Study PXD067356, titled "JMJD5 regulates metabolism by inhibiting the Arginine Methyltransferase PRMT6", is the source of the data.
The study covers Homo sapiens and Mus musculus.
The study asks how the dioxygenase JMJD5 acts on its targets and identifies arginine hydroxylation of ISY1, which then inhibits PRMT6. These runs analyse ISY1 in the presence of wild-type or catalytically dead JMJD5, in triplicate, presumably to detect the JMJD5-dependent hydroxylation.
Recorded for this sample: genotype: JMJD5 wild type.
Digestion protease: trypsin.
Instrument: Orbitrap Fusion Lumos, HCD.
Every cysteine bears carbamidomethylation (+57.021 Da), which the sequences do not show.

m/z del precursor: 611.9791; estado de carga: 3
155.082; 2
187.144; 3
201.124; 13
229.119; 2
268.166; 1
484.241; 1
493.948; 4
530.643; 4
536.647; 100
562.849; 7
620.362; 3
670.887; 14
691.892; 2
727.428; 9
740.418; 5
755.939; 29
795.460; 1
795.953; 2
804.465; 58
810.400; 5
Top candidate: TISDRWESQLWREK
Conf.: 60%
Other candidates: n/a
Neutral mass: 1832.915 Da
Fragment annotation: 187.144 a2 | 810.400 y12^2